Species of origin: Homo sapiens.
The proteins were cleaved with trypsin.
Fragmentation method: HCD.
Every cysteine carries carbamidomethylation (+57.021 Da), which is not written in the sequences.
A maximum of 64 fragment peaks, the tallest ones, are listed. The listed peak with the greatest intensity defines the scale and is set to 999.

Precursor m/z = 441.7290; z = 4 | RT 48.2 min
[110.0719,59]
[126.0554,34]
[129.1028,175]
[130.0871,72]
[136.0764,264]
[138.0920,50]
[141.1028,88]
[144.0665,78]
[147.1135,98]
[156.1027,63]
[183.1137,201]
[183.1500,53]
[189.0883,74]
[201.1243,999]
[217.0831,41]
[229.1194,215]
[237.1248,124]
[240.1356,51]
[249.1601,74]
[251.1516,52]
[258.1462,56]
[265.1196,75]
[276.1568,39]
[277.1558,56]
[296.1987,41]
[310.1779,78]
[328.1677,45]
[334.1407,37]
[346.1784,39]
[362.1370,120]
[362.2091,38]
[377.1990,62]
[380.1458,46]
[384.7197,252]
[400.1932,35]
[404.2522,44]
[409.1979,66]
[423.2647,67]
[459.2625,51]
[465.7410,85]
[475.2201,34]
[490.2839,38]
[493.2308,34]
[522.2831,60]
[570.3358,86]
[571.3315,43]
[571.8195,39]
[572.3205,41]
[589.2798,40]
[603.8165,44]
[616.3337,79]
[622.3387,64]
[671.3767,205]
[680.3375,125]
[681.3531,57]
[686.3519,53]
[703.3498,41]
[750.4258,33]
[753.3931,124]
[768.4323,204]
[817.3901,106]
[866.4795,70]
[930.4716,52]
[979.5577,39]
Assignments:
H immonium	110.0719
y1-18	129.1028
y1-17	130.0871
Y immonium	136.0764
y1	147.1135
internal-DT-28	189.0883
a2	201.1243
internal-DT	217.0831
b2	229.1194
internal-TY-28	237.1248
internal-YL-28	249.1601
internal-LH	251.1516
y2-18	258.1462
internal-TY	265.1196
y2	276.1568
internal-YL	277.1558
internal-DTY-18	362.1370
y6-64^2	377.1990
internal-DTY	380.1458
y6-18^2	400.1932
y3	404.2522
y6^2	409.1979
y7^2	465.7410
y8-64^2	490.2839
internal-IDTY	493.2308
y8^2	522.2831
y9-64^2	571.8195
y9-64^2 13C	572.3205
y9^2	603.8165
y5-64	616.3337
y5	680.3375
y6-64	753.3931
y6	817.3901
y7-64	866.4795
y7	930.4716
y8-64	979.5577
Top hit: DLIDTYLLHM[+15.9949]EKEK (0.99)
Mods: oxidation on M10
Monoisotopic mass: 1762.8811 Da
Precursor error: +3.3 ppm
Share of listed intensity explained: 64%
Bond coverage: 9 of 13
Protein match: Cytochrome P450 2B6 (CYP2B6, P20813)
Residues: 263-276
Species: Homo sapiens
Precursor neutral mass: 1762.887 Da
Order not shown by the fragments: D1-L2, I3-T5, M10-E11